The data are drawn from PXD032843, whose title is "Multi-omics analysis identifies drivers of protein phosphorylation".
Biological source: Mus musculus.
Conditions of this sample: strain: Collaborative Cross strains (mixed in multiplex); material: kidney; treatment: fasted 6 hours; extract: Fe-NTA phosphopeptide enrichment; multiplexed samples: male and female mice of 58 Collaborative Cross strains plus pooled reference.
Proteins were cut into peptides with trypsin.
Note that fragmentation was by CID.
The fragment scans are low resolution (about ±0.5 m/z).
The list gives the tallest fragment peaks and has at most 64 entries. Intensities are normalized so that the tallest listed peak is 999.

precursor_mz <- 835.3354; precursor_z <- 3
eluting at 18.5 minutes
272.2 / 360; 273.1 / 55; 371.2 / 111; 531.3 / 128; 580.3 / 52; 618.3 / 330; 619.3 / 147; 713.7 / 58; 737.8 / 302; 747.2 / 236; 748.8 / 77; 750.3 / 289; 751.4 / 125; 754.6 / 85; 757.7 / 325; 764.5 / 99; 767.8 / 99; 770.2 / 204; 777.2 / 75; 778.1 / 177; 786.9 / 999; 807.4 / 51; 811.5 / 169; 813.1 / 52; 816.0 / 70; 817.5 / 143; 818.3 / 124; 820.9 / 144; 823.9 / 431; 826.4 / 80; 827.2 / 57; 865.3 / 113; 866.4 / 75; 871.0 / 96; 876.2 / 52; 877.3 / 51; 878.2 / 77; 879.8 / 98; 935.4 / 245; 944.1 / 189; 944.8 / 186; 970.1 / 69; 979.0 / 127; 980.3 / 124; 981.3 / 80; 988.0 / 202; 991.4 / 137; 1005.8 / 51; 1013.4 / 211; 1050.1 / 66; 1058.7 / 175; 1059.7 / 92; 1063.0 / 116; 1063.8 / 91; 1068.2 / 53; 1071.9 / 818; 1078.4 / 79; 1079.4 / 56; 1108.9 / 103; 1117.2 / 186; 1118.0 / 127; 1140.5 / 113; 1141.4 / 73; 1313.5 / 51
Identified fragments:
m/z 272.2: y2
m/z 371.2: y3
m/z 531.3: y4
m/z 618.3: y5
m/z 747.2: y6
m/z 876.2: y7
m/z 991.4: y8
m/z 1078.4: y9
m/z 580.3: b2
m/z 750.3: b4
m/z 865.3: b5
m/z 980.3: b6
m/z 1140.5: b7
m/z 713.7: b10++
m/z 757.7: b11++
m/z 879.8: b13++
m/z 944.1: b14++
m/z 1117.2: b17++
m/z 811.5: y14-H2O++
m/z 751.4: b4 M+1
m/z 866.4: b5 M+1
m/z 981.3: b6 M+1
m/z 1079.4: y9 M+1
m/z 1141.4: b7 M+1
Sequence: (tmtpro)-C(cam)DGIDDC(cam)GDNSDEESC(cam)VPR (prob. 0.99)
Modified residues: a TMTpro tag on the N-terminus, carbamidomethylation on C1, carbamidomethylation on C7 and carbamidomethylation on C16
Chemical formula: C89[13C]7H151N27[15N]2O43S3
Monoisotopic mass: 2502.9858 Da
Error: -0.6 ppm
Bonds covered: 13 of 18
Protein match: Low-density lipoprotein receptor-related protein 2 (Lrp2, A2ARV4)
Taxon: Mus musculus
Measured neutral mass: 2502.984 Da
Stretches of unproven order: C1-D2, G3-I4, G8-N10, P18-R19